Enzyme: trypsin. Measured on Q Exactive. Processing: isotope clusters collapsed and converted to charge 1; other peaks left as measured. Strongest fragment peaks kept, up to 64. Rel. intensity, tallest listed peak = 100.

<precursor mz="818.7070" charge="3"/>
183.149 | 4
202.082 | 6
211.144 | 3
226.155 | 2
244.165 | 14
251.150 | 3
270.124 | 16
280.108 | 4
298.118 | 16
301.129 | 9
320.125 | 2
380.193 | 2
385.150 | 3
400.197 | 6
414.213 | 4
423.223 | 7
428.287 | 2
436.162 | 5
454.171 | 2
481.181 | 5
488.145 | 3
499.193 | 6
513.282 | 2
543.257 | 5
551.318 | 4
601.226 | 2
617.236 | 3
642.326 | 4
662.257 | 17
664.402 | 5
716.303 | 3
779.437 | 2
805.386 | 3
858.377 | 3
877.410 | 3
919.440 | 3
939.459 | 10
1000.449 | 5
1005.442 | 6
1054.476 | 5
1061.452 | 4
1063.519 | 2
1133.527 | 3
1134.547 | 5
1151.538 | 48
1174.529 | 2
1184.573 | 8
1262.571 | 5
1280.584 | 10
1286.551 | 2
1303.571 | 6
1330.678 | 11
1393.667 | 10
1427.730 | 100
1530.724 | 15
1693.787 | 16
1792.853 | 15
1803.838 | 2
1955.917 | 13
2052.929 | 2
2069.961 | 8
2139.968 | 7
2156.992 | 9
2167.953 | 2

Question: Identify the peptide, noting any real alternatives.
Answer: [Gln->pyro-Glu]-QWSNYVYHIEPDC[Carbamidomethyl]DLKFEK, 0.99

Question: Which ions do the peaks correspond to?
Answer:
1151.538,y9
662.257,b5
270.124,a2
1693.787,y13
298.118,b2
1792.853,y14
1530.724,y12
1955.917,y15
1393.667,y11
1280.584,y10
939.459,y7
2156.992,y17
301.129,internal YH
2069.961,y16
423.223,y3
2139.968,y17-NH3
1303.571,b10
202.082,internal SN
400.197,internal VYH
499.193,b4
664.402,y5
543.257,internal YHIE
1262.571,y10-H2O
481.181,b4-H2O
414.213,internal YHI
280.108,b2-H2O
551.318,y4
1061.452,b8
385.150,b3
1133.527,y9-H2O
488.145,internal PDC[Carbamidomethyl]D
251.150,internal HI
1174.529,b9
601.226,internal PDC[Carbamidomethyl]DL
1286.551,b10-NH3
2052.929,y16-NH3
380.193,internal HIE
513.282,internal VYHI

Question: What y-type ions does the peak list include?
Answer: y3, y4, y5, y7, y9, y10, y11, y12, y13, y14, y15, y16 and y17.